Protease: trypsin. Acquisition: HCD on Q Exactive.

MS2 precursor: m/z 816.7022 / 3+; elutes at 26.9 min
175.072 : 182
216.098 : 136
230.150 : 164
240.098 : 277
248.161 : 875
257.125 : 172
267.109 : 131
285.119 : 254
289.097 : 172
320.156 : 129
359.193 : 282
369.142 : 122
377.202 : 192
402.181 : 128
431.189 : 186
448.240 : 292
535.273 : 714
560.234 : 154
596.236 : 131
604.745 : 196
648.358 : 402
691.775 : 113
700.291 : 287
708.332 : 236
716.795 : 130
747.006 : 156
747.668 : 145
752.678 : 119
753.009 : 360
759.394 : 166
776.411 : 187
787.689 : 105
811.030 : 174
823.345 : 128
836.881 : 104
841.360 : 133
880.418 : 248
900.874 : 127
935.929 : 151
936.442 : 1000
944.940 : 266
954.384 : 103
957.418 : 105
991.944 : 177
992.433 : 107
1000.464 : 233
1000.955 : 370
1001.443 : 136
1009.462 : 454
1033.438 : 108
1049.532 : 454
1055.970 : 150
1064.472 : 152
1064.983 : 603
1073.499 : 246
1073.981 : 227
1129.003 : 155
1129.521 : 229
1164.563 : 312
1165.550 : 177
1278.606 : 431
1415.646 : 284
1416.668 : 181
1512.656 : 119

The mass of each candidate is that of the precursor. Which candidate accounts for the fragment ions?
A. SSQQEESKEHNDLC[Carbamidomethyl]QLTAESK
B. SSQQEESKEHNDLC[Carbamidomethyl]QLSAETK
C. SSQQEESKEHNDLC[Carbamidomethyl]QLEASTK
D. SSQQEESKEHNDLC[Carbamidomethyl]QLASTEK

SSQQEESKEHNDLC[Carbamidomethyl]QLSAETK, listed as B. Matched b and y fragment ions: 21 for A, 24 for B, 22 for C and 22 for D.

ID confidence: almost certain, 99%
Identified fragments: y8 936.442 | y2 248.161 | y5 535.273 | y18-NH3++ 1064.983 | y17++ 1009.462 | y9 1049.532 | y11 1278.606 | y6 648.358 | y17-NH3++ 1000.955 | y10 1164.563 | y4 448.240 | b12++ 700.291 | y12 1415.646 | y3-H2O 359.193 | y16++ 944.940 | b3-H2O 285.119 | y15++ 880.418 | y18++ 1073.499 | y12++ 708.332 | y17-H2O++ 1000.464 | y3 377.202 | y7 776.411 | b4 431.189 | b2 175.072 | b17-H2O++ 991.944 | precursor-NH3+++ 811.030 | internal-QQ 257.125 | internal-C[Carbamidomethyl]Q 289.097 | y7-NH3 759.394 | y2-H2O 230.150 | y19-NH3++ 1129.003 | b5 560.234 | y18-H2O++ 1064.472 | y16-H2O++ 935.929 | internal-SQ 216.098 | internal-EH 267.109 | internal-LC[Carbamidomethyl]Q 402.181 | b15++ 900.874 | b13 1512.656 | b12-NH3++ 691.775 | b9 1033.438 | b17-NH3++ 992.433 | b16++ 957.418 | y20+++ 787.689